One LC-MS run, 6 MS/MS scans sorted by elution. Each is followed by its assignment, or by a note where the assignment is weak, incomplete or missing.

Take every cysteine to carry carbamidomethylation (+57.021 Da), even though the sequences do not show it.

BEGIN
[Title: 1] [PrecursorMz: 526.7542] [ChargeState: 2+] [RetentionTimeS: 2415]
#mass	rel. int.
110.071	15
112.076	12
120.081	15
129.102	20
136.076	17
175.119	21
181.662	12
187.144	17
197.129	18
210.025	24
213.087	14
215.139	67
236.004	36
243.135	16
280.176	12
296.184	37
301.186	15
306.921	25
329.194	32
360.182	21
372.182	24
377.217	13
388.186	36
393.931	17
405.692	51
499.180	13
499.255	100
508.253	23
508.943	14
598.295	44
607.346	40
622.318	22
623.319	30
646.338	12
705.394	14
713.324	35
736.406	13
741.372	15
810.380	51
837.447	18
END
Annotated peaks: y1 +R 175.12; y3 +GP 329.19; y6 +GPD 598.30; y7 +D 713.32; y8 +P 810.38; y8(2+) 405.69; b2 +EL 243.14; a2 215.14
Suggested sequence: ELPDGPDGPR
Estimated probability: 99%
Other candidates: none
Monoisotopic mass: 1051.4934 Da | Taxon: Mycobacterium tuberculosis

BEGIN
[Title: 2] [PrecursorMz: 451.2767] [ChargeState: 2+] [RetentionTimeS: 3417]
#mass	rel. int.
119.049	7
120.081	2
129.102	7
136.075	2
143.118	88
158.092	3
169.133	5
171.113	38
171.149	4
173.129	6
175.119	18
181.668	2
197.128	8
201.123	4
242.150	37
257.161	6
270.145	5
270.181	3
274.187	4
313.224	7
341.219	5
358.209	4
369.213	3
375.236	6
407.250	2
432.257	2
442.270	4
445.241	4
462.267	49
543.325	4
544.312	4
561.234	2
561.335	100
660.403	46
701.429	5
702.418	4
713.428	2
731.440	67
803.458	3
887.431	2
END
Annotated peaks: y1 +R 175.12; y2 +V 274.19; y3 +T 375.24; y4 +S 462.27; y5 +V 561.34; y6 +V 660.40; y7 +A 731.44; b2 +GL 171.11; b3 +A 242.15; b4 +V 341.22; y1-NH3 158.09; y2-NH3 257.16; y3-NH3 358.21; y4-NH3 445.24; y5-H2O 543.33; y5-NH3 544.31; y7-H2O 713.43; a2 143.12; a4 313.22; precursor-H2O(2+) 442.27; internal TV-CO 173.13; internal TV 201.12; internal AVV 270.18
Suggested sequence: GLAVVSTVR
Estimated probability: 99%
Other candidates: none
Monoisotopic mass: 900.5393 Da | Taxon: Mycobacterium tuberculosis

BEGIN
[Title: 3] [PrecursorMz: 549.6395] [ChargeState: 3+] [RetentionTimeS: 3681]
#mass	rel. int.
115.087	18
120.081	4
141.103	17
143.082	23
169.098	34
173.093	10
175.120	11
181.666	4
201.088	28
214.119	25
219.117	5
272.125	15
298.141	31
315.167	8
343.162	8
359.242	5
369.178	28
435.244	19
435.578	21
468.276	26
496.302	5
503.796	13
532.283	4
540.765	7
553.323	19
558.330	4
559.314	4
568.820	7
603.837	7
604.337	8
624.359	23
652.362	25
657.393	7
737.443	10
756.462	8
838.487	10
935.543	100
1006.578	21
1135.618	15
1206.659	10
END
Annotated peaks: y5 558.33; y6 +V 657.39; y7 +V 756.46; y8-NH3 838.49; a2 219.12
Suggested sequence: M[Oxidation]VLTTETVVVDKPAK
Estimated probability: 60%
Other candidates: none
Apparently also in the isolation window: AAAEPAEAPTLAGHALR (3+), giving b2 143.08; y1 175.12; b3 214.12; b4 343.16; y3 359.24; y4 496.30; y5 553.32; y6 624.36; y7 737.44; y9 935.54; y10 1006.58; y11 1135.62; y12 1206.66

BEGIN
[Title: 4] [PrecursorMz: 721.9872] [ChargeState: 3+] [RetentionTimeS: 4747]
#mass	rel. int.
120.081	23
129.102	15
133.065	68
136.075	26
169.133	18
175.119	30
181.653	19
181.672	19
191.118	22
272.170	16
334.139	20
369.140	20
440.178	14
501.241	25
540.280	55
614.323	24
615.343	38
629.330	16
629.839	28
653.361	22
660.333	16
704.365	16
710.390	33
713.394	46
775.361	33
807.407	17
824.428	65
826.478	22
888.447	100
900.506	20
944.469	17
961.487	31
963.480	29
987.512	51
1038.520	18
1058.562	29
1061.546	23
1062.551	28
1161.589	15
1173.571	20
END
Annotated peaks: y1 +R 175.12; y4 +TTY 540.28; y5 +L 653.36; y6 +G 710.39; y7 +N 824.43; y9 +DV 1038.52; b3 +AFD 334.14; a2 191.12; Imm-F 120.08; Imm-Y 136.08
Suggested sequence: AFDANYEGEEDVNGLTTYR
Estimated probability: 90%
Other candidates: none
Monoisotopic mass: 2162.9393 Da | Taxon: Mycobacterium tuberculosis

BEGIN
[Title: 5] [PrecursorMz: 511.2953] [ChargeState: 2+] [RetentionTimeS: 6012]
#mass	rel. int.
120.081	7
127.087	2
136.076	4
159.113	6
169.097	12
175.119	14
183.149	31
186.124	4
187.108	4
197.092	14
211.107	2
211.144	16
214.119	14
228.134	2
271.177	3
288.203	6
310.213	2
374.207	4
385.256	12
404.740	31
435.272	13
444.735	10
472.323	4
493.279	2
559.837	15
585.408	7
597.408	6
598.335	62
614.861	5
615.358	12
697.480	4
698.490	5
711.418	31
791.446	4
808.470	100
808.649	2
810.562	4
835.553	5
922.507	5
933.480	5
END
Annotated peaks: y1 +R 175.12; y2 +L 288.20; y3 +F 435.27; y4 +Y 598.34; y5 +L 711.42; y6 +P 808.47; y6(2+) 404.74; y7 +N 922.51; b2 +VN 214.12; y2-NH3 271.18; y6-NH3 791.45; b2-NH3 197.09; a2 186.12; internal PL-CO 183.15; internal PL 211.14; internal PLY 374.21; Imm-F 120.08; Imm-Y 136.08
Suggested sequence: VNPLYFLR
Estimated probability: 99%
Other candidates: none
Monoisotopic mass: 1020.5757 Da | Taxon: Mycobacterium tuberculosis

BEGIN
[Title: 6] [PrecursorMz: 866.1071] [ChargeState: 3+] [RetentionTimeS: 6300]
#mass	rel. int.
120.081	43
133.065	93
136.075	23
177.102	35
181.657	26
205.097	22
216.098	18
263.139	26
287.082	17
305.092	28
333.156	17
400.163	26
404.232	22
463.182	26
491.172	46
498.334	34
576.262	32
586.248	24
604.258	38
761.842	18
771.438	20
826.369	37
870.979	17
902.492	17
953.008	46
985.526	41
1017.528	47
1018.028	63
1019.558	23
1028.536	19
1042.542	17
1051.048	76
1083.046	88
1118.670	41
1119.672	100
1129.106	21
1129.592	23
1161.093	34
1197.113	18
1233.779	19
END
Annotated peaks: y15(2+) 771.44; y17(2+) +FD 902.49; y18(2+) +T 953.01; y19(2+) +E 1017.53; y20(2+) +M 1083.05; y22(2+) +GV 1161.09; b2 +GF 205.10; b4 +AG 333.16; y19-CH4SO(2+) 985.53; y20-CH4SO(2+) 1051.05; a2 177.10; Imm-F 120.08; y19(2+) iso1 1018.03
Suggested sequence: GFAGVMETFDNTRPIVAAM[Oxidation]AVGIGR
Estimated probability: 90%
Other candidates: none
Monoisotopic mass: 2595.2938 Da | Taxon: Mycobacterium tuberculosis

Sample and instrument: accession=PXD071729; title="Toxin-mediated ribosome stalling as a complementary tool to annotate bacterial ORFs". Sample from Mycobacterium tuberculosis H37Rv. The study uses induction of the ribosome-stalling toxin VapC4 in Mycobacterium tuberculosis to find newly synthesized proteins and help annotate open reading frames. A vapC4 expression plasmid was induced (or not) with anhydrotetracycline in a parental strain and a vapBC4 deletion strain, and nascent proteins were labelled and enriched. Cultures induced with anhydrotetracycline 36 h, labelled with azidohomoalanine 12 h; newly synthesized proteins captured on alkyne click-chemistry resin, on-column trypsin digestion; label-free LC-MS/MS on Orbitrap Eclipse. Digestion of the proteins employed trypsin. Data were collected on Orbitrap Eclipse.